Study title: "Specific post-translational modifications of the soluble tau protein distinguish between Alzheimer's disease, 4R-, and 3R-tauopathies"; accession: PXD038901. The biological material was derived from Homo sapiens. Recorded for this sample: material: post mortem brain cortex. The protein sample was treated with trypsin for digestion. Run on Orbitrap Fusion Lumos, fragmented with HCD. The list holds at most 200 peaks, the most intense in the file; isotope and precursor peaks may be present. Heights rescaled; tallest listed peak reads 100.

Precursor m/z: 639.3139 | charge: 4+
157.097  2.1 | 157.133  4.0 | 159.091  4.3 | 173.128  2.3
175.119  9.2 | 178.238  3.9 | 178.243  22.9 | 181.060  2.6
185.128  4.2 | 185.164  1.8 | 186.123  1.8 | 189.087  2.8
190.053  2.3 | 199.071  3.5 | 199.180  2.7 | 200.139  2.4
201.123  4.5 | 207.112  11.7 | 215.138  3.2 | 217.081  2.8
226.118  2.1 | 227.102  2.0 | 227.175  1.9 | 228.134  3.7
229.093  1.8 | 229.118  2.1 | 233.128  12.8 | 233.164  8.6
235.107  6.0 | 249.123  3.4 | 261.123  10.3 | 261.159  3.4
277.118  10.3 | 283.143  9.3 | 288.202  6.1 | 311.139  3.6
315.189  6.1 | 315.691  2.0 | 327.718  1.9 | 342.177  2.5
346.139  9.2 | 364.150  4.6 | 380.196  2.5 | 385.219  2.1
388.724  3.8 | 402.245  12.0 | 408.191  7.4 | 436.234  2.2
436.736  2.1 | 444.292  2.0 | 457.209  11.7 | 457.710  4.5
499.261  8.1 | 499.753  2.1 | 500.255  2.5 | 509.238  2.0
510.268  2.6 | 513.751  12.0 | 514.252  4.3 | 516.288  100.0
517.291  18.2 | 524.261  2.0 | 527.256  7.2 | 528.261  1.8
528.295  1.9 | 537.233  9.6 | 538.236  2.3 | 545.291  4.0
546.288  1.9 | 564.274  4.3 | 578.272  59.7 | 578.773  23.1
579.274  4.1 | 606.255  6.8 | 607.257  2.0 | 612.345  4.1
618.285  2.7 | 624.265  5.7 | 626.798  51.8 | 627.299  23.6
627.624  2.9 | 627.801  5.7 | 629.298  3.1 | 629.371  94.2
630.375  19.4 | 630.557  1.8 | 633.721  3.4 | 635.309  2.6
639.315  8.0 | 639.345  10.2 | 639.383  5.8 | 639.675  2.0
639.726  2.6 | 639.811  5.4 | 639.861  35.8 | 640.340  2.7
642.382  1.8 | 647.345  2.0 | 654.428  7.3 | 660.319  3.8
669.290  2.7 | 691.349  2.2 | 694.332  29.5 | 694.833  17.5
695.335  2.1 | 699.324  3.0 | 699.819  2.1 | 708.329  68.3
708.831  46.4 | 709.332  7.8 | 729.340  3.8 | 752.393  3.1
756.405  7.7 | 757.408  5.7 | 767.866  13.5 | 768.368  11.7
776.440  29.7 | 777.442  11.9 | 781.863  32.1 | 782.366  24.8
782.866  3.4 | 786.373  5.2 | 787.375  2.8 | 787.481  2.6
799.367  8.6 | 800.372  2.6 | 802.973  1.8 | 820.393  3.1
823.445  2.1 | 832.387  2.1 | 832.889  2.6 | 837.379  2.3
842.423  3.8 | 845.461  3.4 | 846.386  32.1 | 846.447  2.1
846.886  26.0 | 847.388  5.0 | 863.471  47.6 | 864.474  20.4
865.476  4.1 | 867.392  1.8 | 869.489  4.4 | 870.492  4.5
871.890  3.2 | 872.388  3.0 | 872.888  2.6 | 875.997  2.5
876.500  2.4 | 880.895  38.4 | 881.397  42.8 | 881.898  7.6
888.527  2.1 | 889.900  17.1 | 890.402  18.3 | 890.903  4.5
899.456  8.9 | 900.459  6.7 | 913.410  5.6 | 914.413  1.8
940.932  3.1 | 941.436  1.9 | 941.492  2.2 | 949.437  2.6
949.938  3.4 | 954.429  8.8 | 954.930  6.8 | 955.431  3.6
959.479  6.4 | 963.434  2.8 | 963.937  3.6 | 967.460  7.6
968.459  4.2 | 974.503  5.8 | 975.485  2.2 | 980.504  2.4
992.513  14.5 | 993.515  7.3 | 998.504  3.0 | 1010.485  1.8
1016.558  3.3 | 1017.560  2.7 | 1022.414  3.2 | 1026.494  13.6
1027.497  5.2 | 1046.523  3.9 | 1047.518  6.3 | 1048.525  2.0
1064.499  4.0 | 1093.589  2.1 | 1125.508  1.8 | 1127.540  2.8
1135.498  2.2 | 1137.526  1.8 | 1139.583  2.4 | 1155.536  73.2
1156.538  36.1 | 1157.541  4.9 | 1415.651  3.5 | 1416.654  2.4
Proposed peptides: {"DTSTRTHNLEPYFESFINNLR": 0.99}
Elemental formula: C112H168N32O37
Calculated monoisotopic mass: 2553.2248 Da
Error: +0.7 ppm
Source protein: Keratin, type II cytoskeletal 1 (KRT1, P04264)
Residues: 219-239
Taxon: Homo sapiens
Observed mass: 2553.226 Da
Stretches of unproven order: D1-T2, S3-H7
Matched peaks: y1 = 175.119, a2 = 189.087, b2-18 = 199.071, internal NL-28 = 200.139, internal SF-28 = 207.112, b2 = 217.081, internal EP = 227.102, internal NL = 228.134, internal NN = 229.093, internal PY-28 = 233.128, internal FI-28 = 233.164, internal SF = 235.107, internal FE-28 = 249.123, internal PY = 261.123, internal FI = 261.159, internal FE = 277.118, internal YF-28 = 283.143, y2 = 288.202, internal YF = 311.139, y5^2+ = 315.189, y5^2+ M+1 = 315.691, internal INN = 342.177, internal FES-18 = 346.139, internal FES = 364.150, y3-17 = 385.219, y6^2+ = 388.724, y3 = 402.245, internal PYF = 408.191, b8^2+ = 457.209, b8^2+ M+1 = 457.710, y4-17 = 499.261, b9^2+ = 513.751, b9^2+ M+1 = 514.252, y4 = 516.288, y4 M+1 = 517.291, internal EPYF = 537.233, internal EPYF M+1 = 538.236, b10^2+ = 578.272, b10^2+ M+1 = 578.773, b10^2+ M+2 = 579.274, y5-17 = 612.345, b11-17^2+ = 618.285, internal PYFES = 624.265, b11^2+ = 626.798, b11^2+ M+1 = 627.299, b11^2+ M+2 = 627.801, y5 = 629.371, y5 M+1 = 630.375, prec^4+ = 639.315, y11-18^2+ = 691.349, b12-18^2+ = 699.324, b12^2+ = 708.329, b12^2+ M+1 = 708.831, b12^2+ M+2 = 709.332, y6 = 776.440, y6 M+1 = 777.442, b13^2+ = 781.863, b13^2+ M+1 = 782.366, b13^2+ M+2 = 782.866, b7 = 799.367, b7 M+1 = 800.372, b14-18^2+ = 837.379, y7-18 = 845.461, b14^2+ = 846.386, y7-17 = 846.447, b14^2+ M+1 = 846.886, b14^2+ M+2 = 847.388, y7 = 863.471, y7 M+1 = 864.474, y7 M+2 = 865.476, b15-18^2+ = 880.895, b15-18^2+ M+1 = 881.397, b15-18^2+ M+2 = 881.898, b15^2+ = 889.900, b15^2+ M+1 = 890.402, b15^2+ M+2 = 890.903, b8 = 913.410, b8 M+1 = 914.413, b16-18^2+ = 954.429, b16-18^2+ M+1 = 954.930, b16-18^2+ M+2 = 955.431, b16^2+ = 963.434, b16^2+ M+1 = 963.937, y8-18 = 974.503, y8-17 = 975.485, y8 = 992.513, y8 M+1 = 993.515, a9 = 998.504, b9 = 1026.494, b9 M+1 = 1027.497, b19-17^2+ = 1125.508, a10 = 1127.540, b10-18 = 1137.526, y9 = 1139.583, b10 = 1155.536, b10 M+1 = 1156.538, b10 M+2 = 1157.541, b12 = 1415.651, b12 M+1 = 1416.654